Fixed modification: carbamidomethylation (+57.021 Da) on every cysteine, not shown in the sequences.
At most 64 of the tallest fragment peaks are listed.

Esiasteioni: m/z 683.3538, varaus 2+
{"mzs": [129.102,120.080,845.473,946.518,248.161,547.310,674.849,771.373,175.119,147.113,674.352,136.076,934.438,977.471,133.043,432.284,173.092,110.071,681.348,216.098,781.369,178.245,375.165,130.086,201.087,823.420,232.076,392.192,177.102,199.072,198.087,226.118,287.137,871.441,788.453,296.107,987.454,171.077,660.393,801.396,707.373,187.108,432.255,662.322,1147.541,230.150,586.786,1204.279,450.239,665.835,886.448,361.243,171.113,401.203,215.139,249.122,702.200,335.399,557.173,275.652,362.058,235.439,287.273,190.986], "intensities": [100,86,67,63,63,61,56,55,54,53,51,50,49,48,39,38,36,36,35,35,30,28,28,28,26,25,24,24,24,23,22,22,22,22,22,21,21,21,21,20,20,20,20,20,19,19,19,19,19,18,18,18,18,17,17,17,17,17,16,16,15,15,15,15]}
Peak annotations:
147.11: y_1 +K
248.16: y_2 +T
361.24: y_3 +I
432.28: y_4 +A
547.31: y_5 +N[+0.9840]
660.39: y_6 +I
788.45: y_8 +GA
845.47: y_9 +G
946.52: y_10 +T
216.10: b_2 +QS
129.10: y_1-H2O
130.09: y_1-NH3
230.15: y_2-H2O
198.09: b_2-H2O
199.07: b_2-NH3
801.40: b_9-H2O
987.45: b_11-H2O
674.35: prec-H2O^2
215.14: internal IT
249.12: internal FT
287.14: internal TGGA
401.20: internal N[+0.9840]AIT
120.08: Imm-F
674.85: prec-H2O^2+i
Best match: QSGFTGGAIN[+0.9840]AITK - confident
PTMs: deamidation on N10 | Molecular formula: C59H96N16O21 | Theoretical neutral mass: 1364.6936 Da | Precursor error: -0.4 ppm | Intensity explained: 48% | Bond coverage: 10 of 13

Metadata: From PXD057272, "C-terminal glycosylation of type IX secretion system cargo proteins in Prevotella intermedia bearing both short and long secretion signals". The sample was obtained from Prevotella intermedia ATCC 25611 = DSM 20706. Sample details: strain: ATCC 25611; medium: brain-heart infusion and tryptic soy broth with hemin, vitamin K and cysteine; time: 24 h growth. The protease here was trypsin. MS instrument: Orbitrap Fusion Lumos.